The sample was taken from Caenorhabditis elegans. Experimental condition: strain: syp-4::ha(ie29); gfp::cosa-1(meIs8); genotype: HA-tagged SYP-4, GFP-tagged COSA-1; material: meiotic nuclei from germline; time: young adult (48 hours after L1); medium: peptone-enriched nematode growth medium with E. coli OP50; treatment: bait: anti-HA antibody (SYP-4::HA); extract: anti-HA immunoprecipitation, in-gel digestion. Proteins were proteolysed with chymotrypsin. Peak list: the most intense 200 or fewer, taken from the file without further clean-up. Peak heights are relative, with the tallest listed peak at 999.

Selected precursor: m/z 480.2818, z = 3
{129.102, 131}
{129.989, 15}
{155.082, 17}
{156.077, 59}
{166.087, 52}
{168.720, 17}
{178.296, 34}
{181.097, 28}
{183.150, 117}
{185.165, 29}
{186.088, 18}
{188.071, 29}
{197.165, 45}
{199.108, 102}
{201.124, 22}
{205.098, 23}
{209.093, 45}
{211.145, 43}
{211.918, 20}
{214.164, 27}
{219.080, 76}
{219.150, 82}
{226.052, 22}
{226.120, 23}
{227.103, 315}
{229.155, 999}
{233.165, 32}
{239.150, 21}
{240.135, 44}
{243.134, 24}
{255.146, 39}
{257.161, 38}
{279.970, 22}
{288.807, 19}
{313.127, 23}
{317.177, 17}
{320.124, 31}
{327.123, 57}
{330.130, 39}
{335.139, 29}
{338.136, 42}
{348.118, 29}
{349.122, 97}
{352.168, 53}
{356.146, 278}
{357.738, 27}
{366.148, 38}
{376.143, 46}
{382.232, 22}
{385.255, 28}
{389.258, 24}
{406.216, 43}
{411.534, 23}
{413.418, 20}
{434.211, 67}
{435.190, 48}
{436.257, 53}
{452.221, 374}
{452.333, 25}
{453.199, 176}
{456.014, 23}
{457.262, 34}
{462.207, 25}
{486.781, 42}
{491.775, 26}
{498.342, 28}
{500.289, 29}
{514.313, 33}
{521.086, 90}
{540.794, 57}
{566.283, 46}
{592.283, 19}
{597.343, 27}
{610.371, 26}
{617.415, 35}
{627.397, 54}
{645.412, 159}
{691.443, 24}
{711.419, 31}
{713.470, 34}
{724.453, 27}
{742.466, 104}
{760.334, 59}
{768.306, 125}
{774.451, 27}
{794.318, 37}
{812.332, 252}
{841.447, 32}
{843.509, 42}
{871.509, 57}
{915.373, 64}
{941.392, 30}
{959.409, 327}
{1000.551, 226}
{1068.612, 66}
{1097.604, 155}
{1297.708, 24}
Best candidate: KQKFLPEEPLPL
Probability: 99%
Modifications: none
Chemical formula: C69H111N15O18
Matched intensity: 40%
Backbone bonds with an ion: 8 of 11
Protein match: MICOS complex subunit MIC27 (moma-1, Q21154)
Location: 59-70
Neutral mass: 1437.824 Da
Stretches of unproven order: K1-Q2, F4-L5, P11-L12
Fragment ions:
* 229.155 = y2+ +PL
* 257.161 = b2+ +KQ
* 385.255 = b3+ +K
* 645.412 = b5+ +FL
* 742.466 = b6+ +P
* 871.509 = b7+ +E
* 436.257 = b7++
* 1000.551 = b8+ +E
* 1097.604 = b9+ +P
* 211.145 = y2-H2O+
* 239.150 = b2-H2O+
* 240.135 = b2-NH3+
* 514.313 = b4-H2O+
* 627.397 = b5-H2O+
* 724.453 = b6-H2O+
* 491.775 = b8-H2O++
* 540.794 = b9-NH3++
* 617.415 = a5+
* 843.509 = a7+
* 338.136 = internal-PEE-H2O
* 356.146 = internal-PEE
* 389.258 = internal-KFL
* 453.199 = internal-PEEP
* 566.283 = internal-PEEPL